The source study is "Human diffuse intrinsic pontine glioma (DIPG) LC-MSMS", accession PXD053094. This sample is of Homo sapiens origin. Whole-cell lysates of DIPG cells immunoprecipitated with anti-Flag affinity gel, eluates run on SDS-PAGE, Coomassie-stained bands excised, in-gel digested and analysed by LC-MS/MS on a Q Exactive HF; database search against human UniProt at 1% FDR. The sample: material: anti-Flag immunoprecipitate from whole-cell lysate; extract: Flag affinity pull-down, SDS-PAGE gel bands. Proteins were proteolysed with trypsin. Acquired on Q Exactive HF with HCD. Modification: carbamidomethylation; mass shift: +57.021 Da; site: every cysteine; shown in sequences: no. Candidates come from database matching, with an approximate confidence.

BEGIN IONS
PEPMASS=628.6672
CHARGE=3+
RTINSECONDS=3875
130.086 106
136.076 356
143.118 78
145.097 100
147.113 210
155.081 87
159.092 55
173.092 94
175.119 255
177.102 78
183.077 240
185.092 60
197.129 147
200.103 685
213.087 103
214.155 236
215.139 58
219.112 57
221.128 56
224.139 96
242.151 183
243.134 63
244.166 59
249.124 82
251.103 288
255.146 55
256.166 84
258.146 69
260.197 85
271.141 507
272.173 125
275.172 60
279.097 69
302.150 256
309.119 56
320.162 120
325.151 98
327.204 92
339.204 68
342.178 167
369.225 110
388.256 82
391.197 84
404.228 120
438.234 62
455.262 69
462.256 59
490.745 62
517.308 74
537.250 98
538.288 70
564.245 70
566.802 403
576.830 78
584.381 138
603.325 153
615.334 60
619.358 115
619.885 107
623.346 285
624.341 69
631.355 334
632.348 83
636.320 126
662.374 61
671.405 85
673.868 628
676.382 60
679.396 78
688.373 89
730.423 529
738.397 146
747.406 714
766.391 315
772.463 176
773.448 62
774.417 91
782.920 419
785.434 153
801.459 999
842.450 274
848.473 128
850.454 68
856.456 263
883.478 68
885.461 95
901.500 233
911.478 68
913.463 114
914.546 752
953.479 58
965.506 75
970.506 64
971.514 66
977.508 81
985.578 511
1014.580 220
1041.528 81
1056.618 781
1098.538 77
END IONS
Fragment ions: [(175.119, "y1"), (272.173, "y2"), (369.225, "y3"), (679.396, "y6"), (538.288, "y10 2+"), (566.802, "y11 2+"), (623.346, "y12 2+"), (673.868, "y13 2+"), (747.406, "y14 2+"), (782.920, "y15 2+"), (856.456, "y16 2+"), (173.092, "b2"), (320.162, "b3"), (391.197, "b4"), (255.146, "y2-NH3"), (662.374, "y6-NH3"), (971.514, "y9-NH3"), (738.397, "y14-H2O 2+"), (774.417, "y15-NH3 2+"), (155.081, "b2-H2O"), (302.150, "b3-H2O"), (145.097, "a2"), (258.146, "int LGS")]
Sequence: ATFAFTLGSAHTPGRPPR (99%)
Formula: C85H130N26O23 | Theoretical neutral mass: 1882.9802 Da | Mass error: -0.2 ppm | Matched intensity: 26% | Backbone bonds with an ion: 11 of 17 | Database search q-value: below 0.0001 | Taxon: Homo sapiens | Residues whose order the peaks leave open: A1-T2, S9-T12, P13-R15